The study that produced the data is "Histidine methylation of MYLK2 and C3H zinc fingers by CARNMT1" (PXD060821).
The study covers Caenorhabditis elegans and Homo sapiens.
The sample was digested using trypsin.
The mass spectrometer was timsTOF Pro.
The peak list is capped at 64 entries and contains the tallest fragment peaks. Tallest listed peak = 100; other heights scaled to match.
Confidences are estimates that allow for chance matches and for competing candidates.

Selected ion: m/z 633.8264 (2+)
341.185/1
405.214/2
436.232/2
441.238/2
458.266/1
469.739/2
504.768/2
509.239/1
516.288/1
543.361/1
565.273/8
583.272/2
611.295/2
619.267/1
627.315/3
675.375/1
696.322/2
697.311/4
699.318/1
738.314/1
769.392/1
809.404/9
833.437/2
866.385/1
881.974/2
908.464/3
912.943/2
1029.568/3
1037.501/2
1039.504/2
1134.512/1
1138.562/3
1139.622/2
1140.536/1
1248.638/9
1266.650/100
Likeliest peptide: KTEVLMENFR (0.99)
Elemental formula: C55H91N15O17S; Monoisotopic mass: 1265.6438 Da; Precursor mass error: -4.4 ppm; Explained intensity: 72%; Bonds covered: 7 of 9; Taxon: Homo sapiens; Observed mass: 1265.638 Da; Residues whose order the peaks leave open: N8-R10
Interpreted peaks: 341.19 is b3-H2O | 436.23 is y3 | 441.24 is b4-NH3 | 458.27 is b4 | 565.27 is y4 | 696.32 is y5 | 809.40 is y6 | 908.46 is y7 | 1037.50 is y8 | 1138.56 is y9 | 1266.65 is parent